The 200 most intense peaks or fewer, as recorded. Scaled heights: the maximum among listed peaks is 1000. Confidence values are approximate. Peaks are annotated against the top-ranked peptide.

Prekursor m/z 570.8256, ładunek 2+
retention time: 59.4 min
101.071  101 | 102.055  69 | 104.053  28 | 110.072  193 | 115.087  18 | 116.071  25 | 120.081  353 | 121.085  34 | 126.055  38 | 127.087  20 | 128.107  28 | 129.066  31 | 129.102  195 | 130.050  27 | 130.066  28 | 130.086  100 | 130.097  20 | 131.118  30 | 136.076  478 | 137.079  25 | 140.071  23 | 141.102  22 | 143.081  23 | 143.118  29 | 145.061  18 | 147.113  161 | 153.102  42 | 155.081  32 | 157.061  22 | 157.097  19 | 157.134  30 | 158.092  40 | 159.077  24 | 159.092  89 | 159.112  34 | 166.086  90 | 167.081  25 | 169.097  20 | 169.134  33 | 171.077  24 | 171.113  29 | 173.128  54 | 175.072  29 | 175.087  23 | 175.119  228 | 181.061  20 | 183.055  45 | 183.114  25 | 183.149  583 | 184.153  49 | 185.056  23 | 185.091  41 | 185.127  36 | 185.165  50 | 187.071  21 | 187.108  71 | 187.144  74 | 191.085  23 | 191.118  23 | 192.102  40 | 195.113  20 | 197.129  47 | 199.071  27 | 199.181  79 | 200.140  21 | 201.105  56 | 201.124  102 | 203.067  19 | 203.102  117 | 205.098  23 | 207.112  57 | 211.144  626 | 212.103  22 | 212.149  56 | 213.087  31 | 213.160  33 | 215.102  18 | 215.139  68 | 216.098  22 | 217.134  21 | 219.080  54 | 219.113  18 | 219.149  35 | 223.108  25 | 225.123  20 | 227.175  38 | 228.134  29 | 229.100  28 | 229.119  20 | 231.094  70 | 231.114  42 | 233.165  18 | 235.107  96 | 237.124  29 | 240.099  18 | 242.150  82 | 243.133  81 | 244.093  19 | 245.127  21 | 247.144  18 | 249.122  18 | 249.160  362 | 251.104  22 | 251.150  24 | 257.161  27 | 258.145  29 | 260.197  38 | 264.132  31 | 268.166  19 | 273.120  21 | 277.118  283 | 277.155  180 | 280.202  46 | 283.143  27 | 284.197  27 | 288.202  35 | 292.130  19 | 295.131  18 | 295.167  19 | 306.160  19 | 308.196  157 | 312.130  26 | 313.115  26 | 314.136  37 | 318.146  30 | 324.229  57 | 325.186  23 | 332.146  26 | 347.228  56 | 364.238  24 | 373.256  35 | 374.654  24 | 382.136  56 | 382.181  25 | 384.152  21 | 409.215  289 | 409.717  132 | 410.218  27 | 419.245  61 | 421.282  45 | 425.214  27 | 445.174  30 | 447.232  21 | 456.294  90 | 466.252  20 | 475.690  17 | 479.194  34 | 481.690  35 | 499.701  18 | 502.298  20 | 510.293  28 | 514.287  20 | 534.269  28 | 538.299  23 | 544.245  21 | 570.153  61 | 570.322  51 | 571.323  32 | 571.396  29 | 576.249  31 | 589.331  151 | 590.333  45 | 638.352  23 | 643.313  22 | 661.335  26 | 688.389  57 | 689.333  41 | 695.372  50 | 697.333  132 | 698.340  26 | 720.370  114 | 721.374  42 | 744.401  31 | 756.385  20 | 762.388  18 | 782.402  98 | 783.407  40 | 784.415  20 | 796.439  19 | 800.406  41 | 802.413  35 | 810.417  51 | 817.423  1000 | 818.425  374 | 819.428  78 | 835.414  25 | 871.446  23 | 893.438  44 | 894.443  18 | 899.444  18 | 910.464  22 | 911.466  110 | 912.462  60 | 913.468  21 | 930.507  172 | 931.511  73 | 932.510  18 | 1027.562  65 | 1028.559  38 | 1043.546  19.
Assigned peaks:
y1 175.119
y3 373.256
y4 502.298
y5 589.331
y5^2 295.167
y6 720.370
y7 817.423
y7^2 409.215
y8 930.507
y9 1027.562
y9^2 514.287
b2 211.144
b3 324.229
b4 421.282
y1-NH3 158.092
y2-NH3 257.161
a2 183.149
PLP internal 308.196
PMSE internal 445.174
PMSEV internal 544.245
PMSEVV internal 643.313
Imm-E 102.055
Imm-M 104.053
a2 M+1 184.153
b2 M+1 212.149
y7^2 M+1 409.717
y7^2 M+2 410.218
y5 M+1 590.333
y6 M+1 721.374
y7 M+1 818.425
y7 M+2 819.428
y8 M+1 931.511
y8 M+2 932.510
y9 M+1 1028.559
Proposed sequence: LPLPMSEVVR (prob. 99%)
Molecular formula: C51H89N13O14S
Intensity explained: 37%
Cleavages seen: 8 of 9
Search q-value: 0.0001
Protein match: E1 ubiquitin-activating enzyme (Uba1, Q8T0L3)
Protein positions: 1144-1153
Order not shown by the fragments: none

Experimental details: The sample was sourced from Drosophila melanogaster. Digestion protease: trypsin. The spectra come from Q Exactive, and fragmentation was by HCD.